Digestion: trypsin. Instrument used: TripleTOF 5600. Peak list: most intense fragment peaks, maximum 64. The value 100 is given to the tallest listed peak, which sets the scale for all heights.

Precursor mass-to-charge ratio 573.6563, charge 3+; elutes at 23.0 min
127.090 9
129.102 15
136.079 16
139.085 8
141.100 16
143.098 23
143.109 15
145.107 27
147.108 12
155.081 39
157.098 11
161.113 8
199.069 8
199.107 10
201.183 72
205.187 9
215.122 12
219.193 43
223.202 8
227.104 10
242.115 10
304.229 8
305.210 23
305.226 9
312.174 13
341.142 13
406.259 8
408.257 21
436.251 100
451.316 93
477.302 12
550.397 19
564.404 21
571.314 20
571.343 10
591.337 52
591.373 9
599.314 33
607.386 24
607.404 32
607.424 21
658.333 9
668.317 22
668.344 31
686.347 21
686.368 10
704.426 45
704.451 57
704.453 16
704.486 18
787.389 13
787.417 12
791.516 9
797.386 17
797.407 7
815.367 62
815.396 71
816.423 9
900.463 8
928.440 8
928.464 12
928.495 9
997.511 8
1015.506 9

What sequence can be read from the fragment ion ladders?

Neutral mass 1717.947 Da (precursor m/z 573.6563, 3+).

Beginning at water plus a proton (19.018), read the y ions from the C-terminus:
y1 451.316: +432.298 = K(+304.21)
y? 607.404: +156.088 = maybe R, or G + V; order not shown
y? 704.453: +97.049 = P
Remaining mass between the last y ion and MH+: 1014.50 = a gap, not read here

In the b series, reading runs from the N-terminus and begins at a proton (1.007):
b1 436.251: +435.244 = M with the terminal +304.21
b2 599.314: +163.063 = Y
b3 686.347: +87.033 = S
b4 815.396: +129.049 = E
b5 928.464: +113.068 = L/I
b6 1015.506: +87.042 = S

So far the sequence reads [+304.2054]-MYSELSP[156.088 Da]K[+304.2054], with masses in place of the unread parts. Any L could be I.

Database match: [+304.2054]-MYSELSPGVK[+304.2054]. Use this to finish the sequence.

156.088: GV, 156.090 by calculation
The peptide's calculated mass is 1717.953 Da.

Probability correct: 0.99
Assignments: y1 = 451.316, y3 = 607.404, y4 = 704.453, b1 = 436.251, b2 = 599.314, b3 = 686.347, b4 = 815.396, b5 = 928.464, b6 = 1015.506, b3-H2O = 668.344, b4-H2O = 797.386, a1 = 408.257, a2 = 571.314, a4 = 787.389, SPG internal = 242.115, intact tag = 305.210